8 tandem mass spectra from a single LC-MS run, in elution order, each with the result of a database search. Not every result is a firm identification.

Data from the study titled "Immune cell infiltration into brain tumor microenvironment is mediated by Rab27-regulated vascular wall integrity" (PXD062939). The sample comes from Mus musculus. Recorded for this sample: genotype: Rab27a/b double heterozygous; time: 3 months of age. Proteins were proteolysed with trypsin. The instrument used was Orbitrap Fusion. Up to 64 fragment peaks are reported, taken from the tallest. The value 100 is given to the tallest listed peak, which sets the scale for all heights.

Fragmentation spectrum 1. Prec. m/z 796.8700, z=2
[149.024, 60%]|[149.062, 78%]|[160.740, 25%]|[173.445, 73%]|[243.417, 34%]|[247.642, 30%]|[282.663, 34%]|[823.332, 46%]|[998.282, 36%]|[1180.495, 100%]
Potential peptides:
- VDVVGATQGQAGSC[+58.0055]SR 60%
Fragment assignments: 823.33 (y8), 1180.50 (y12)

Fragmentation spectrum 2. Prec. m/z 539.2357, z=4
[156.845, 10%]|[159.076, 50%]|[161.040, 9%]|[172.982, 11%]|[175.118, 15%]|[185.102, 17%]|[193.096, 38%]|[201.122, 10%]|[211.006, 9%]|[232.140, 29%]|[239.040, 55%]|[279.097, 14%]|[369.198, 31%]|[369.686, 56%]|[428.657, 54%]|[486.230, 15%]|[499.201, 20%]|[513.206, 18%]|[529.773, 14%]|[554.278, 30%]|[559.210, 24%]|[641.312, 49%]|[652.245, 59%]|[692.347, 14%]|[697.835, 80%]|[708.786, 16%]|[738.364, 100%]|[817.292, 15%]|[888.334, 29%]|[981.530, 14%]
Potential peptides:
- DANFHC[+58.0055]AAHYDLPSGQHGR 90%
Organism: Mus musculus
Fragment assignments: 175.12 (y1), 232.14 (y2), 369.20 (y3), 185.10 (y3^2), 554.28 (y5), 641.31 (y6), 738.36 (y7), 369.69 (y7^2), 817.29 (b7), 888.33 (b8), 513.21 (b9^2), 652.25 (b11^2), 708.79 (b12^2), 159.08 (a2), 279.10 (int. YD)

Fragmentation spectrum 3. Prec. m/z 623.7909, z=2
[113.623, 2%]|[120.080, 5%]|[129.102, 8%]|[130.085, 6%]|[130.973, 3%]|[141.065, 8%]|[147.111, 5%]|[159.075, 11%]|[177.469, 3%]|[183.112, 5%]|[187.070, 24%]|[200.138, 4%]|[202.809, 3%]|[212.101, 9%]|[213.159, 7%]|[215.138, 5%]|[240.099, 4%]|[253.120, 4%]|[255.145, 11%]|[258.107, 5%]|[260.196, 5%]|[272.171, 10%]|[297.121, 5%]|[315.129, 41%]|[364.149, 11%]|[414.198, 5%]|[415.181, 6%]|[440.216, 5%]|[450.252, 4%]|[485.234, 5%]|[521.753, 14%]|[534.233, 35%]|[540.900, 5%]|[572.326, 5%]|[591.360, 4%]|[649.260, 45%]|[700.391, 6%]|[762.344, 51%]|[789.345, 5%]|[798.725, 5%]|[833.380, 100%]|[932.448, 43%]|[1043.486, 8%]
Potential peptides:
- GEQVALDC[+58.0055]TPR 90%
Organism: Mus musculus
Fragment assignments: 272.17 (y2), 534.23 (y4), 649.26 (y5), 762.34 (y6), 833.38 (y7), 932.45 (y8), 187.07 (b2), 315.13 (b3), 414.20 (b4), 485.23 (b5), 255.15 (y2-NH3), 1043.49 (y9-NH3), 521.75 (y9-H2O^2), 297.12 (b3-H2O), 159.08 (a2), 240.10 (int. EQ-H2O), 258.11 (int. EQ)

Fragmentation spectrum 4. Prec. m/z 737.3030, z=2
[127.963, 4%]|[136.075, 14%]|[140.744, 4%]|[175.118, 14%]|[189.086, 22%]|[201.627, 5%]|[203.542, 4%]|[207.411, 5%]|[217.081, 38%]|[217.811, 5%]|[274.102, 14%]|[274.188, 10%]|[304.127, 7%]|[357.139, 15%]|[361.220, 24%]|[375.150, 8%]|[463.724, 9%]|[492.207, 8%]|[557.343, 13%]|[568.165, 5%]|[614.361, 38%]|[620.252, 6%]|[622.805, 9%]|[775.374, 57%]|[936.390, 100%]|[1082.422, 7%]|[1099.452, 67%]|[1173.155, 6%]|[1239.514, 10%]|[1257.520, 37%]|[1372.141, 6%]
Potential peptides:
- SEGTYC[+58.0055]C[+58.0055]GPVSVR 90%
Organism: Mus musculus
Fragment assignments: 175.12 (y1), 274.19 (y2), 361.22 (y3), 557.34 (y5), 614.36 (y6), 775.37 (y7), 936.39 (y8), 1099.45 (y9), 1257.52 (y11), 217.08 (b2), 274.10 (b3), 375.15 (b4), 1082.42 (y9-NH3), 1239.51 (y11-H2O), 357.14 (b4-H2O), 189.09 (a2), 136.08 (imm Y)

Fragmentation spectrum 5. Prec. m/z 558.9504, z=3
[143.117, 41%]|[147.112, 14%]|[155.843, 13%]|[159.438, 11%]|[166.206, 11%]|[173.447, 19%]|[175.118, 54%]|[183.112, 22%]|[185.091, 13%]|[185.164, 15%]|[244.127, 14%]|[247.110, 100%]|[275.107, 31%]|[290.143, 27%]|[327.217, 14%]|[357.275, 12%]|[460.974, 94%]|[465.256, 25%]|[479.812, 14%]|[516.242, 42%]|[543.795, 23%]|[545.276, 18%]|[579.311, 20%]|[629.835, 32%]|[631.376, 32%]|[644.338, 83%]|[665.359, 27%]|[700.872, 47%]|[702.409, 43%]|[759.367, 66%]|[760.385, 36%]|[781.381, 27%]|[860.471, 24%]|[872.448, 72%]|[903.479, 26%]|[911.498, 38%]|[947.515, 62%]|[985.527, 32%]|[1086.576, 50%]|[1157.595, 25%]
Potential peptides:
- LC[+58.0055]AATATILDKPEDR 90%
Organism: Mus musculus
Fragment assignments: 175.12 (y1), 290.14 (y2), 516.24 (y4), 644.34 (y5), 759.37 (y6), 872.45 (y7), 985.53 (y8), 1086.58 (y9), 543.80 (y9^2), 1157.60 (y10), 579.31 (y10^2), 629.84 (y11^2), 665.36 (y12^2), 700.87 (y13^2), 781.38 (y14^2), 275.11 (b2), 247.11 (a2), 244.13 (int. DK)

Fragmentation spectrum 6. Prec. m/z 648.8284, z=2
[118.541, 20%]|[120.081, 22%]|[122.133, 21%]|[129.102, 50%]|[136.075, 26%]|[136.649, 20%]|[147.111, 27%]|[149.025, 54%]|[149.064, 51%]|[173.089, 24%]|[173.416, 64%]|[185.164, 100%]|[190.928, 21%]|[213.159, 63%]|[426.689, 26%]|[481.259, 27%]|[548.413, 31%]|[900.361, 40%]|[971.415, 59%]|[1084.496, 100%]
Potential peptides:
- LVLADGVSYAC[+58.0055]K 90%
Organism: Mus musculus
Fragment assignments: 147.11 (y1), 900.36 (y8), 971.42 (y9), 1084.50 (y10), 213.16 (b2), 129.10 (y1-H2O), 185.16 (a2), 136.08 (imm Y)

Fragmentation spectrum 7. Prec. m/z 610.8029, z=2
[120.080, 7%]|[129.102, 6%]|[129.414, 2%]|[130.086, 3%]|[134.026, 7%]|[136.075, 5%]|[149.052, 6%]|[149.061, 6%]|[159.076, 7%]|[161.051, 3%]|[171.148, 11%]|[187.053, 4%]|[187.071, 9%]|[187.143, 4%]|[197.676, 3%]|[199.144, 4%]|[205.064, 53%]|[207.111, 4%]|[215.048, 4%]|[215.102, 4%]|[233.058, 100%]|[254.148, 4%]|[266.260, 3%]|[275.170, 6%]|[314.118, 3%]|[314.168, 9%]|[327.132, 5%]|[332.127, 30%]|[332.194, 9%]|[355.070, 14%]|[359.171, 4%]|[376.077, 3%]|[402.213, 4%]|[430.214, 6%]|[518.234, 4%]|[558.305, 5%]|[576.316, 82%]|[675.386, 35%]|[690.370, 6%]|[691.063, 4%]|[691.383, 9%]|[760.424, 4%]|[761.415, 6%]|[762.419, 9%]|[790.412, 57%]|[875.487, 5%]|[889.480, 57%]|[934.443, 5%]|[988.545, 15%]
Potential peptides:
- C[+58.0055]AVVDVPFGGAK 90%
Organism: Mus musculus
Fragment assignments: 275.17 (y3), 332.19 (y4), 576.32 (y6), 675.39 (y7), 790.41 (y8), 889.48 (y9), 988.55 (y10), 233.06 (b2), 332.13 (b3), 129.10 (y1-H2O), 130.09 (y1-NH3), 215.05 (b2-H2O), 314.12 (b3-H2O), 134.03 (a1), 205.06 (a2), 171.15 (int. VV-CO), 199.14 (int. VV), 215.10 (int. VD), 359.17 (int. PFGG), 120.08 (imm F)

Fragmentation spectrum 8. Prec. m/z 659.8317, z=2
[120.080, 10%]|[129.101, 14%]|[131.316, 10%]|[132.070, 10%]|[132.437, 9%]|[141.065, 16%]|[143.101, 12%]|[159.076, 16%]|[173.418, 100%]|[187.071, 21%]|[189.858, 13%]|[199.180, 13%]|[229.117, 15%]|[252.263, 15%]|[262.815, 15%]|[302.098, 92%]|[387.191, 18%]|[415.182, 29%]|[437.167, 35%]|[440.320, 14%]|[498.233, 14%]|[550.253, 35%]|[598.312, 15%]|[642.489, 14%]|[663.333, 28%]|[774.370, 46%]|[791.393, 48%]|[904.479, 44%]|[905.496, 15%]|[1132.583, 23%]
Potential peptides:
- GEDLIQILC[+58.0055]EK 90%
Organism: Mus musculus
Fragment assignments: 437.17 (y3), 550.25 (y4), 663.33 (y5), 791.39 (y6), 904.48 (y7), 1132.58 (y9), 187.07 (b2), 302.10 (b3), 415.18 (b4), 129.10 (y1-H2O), 774.37 (y6-NH3), 387.19 (y6-H2O^2), 159.08 (a2), 229.12 (int. DL)